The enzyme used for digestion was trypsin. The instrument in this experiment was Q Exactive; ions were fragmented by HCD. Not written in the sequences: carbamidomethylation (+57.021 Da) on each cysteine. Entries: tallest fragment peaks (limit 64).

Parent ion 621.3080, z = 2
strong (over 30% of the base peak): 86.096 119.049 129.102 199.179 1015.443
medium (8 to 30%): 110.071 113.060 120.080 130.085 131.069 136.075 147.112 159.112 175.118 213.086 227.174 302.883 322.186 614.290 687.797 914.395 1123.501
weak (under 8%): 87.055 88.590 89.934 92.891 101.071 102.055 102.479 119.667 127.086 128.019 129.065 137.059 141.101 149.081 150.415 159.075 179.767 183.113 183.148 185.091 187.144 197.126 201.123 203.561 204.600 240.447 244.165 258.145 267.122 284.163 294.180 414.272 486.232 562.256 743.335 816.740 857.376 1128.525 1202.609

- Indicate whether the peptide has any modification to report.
  Yes. On the peptide: deamidation on Q8.

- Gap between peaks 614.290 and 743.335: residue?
  They sit 129.045 apart, and that matches glutamate (E) (residue mass 129.043).

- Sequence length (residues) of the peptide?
  10 amino acid residues.

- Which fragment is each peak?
  m/z 86.10: immonium L/I
m/z 87.06: immonium N
m/z 102.06: immonium E
m/z 120.08: immonium F
m/z 136.08: immonium Y
m/z 159.08: internal TG
m/z 175.12: y1
m/z 199.18: a2
m/z 227.17: b2
m/z 322.19: y2
m/z 614.29: y4
m/z 743.34: y5
m/z 857.38: y6
m/z 914.40: y7
m/z 1015.44: y8
m/z 1128.53: y9

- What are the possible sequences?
  LITGNEYQ(+0.98)FR 98%

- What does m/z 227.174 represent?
  m/z: 227.174 | Ion: b2 | Description: the first 2 residues (LI), charge 1+

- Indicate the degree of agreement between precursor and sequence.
  Since the calculated m/z is 621.3117, the error works out to -5.9 ppm.

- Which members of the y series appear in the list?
  y1, y2, y4, y5, y6, y7, y8 and y9.

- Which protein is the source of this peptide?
  Titin (Ttn, A2ASS6), residues 29905 to 29914.